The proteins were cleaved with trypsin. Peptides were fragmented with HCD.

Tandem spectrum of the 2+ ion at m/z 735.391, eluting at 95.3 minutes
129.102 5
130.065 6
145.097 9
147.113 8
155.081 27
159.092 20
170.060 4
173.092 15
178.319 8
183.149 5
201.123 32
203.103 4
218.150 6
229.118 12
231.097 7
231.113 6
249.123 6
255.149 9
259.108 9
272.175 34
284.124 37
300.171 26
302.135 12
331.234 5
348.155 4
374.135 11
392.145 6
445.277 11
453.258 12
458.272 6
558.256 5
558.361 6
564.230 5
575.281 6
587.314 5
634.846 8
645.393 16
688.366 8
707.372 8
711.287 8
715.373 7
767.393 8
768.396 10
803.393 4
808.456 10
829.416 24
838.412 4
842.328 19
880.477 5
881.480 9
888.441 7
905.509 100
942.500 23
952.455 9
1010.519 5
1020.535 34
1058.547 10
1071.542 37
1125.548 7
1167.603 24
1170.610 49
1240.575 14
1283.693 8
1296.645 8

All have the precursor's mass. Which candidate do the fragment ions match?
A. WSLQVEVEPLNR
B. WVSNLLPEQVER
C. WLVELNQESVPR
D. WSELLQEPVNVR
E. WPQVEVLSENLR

(C)
Matched fragment ions of the b and y series: 1 for A, 1 for B, 10 for C, 1 for D and 1 for E.

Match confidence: 0.99
Annotation: 272.175 (y2), 458.272 (y4), 587.314 (y5), 715.373 (y6), 829.416 (y7), 942.500 (y8), 1071.542 (y9), 1170.610 (y10), 1283.693 (y11), 300.171 (b2), 159.092 (W immonium)
Looks chimeric with: ATEFDPYSLNLAK, 2+, precursor 734.87. Ions: 147.113 (y1), 173.092 (b2), 218.150 (y2), 302.135 (b3), 331.234 (y3), 445.277 (y4), 558.361 (y5), 564.230 (b5), 645.393 (y6), 808.456 (y7), 905.509 (y8), 1020.535 (y9), 1167.603 (y10), 1296.645 (y11)